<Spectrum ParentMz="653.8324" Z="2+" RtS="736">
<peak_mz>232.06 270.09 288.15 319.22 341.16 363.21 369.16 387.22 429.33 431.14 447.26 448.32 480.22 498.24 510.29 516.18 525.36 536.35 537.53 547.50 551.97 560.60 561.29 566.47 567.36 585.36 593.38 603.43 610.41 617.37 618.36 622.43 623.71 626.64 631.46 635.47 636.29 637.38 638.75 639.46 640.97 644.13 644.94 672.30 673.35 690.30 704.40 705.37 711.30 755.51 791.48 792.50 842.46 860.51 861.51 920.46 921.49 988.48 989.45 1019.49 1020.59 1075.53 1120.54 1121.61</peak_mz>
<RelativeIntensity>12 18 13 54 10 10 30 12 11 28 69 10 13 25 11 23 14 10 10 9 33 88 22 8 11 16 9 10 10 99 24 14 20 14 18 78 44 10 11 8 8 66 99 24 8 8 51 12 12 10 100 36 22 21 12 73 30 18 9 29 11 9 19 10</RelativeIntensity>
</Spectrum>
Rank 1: SVTVESSGIQSGR (confidence 0.99)
Mass error: -1.7 ppm
Explained intensity: 63%
Bonds covered: 10 of 12
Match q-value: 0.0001
Fragment annotation: 232.06 = y2 | 319.22 = y3 | 447.26 = y4 | 617.37 = y6 | 704.40 = y7 | 791.48 = y8 | 920.46 = y9 | 1019.49 = y10 | 510.29 = y10(2+) | 1120.54 = y11 | 610.41 = y12(2+) | 288.15 = b3 | 387.22 = b4 | 516.18 = b5 | 603.43 = b6 | 690.30 = b7 | 860.51 = b9 | 988.48 = b10 | 1075.53 = b11 | 270.09 = b3-H2O | 369.16 = b4-H2O | 498.24 = b5-H2O | 585.36 = b6-H2O | 672.30 = b7-H2O | 842.46 = b9-H2O | 644.94 = precursor-H2O(2+) | 448.32 = y4 iso1 | 618.36 = y6 iso1 | 673.35 = b7-H2O iso1 | 705.37 = y7 iso1 | 792.50 = y8 iso1 | 861.51 = b9 iso1 | 921.49 = y9 iso1 | 989.45 = b10 iso1 | 1020.59 = y10 iso1 | 1121.61 = y11 iso1

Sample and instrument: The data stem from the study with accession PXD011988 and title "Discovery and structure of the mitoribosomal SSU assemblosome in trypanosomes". Sample: Trypanosoma brucei brucei TREU927. Conditions of this sample: strain: TREU927; material: affinity-purified mitoribosomal small subunit assembly intermediate. The peptides result from digestion with trypsin. Spectrometer: LTQ Orbitrap Elite. Fragment m/z values are accurate only to about 0.5.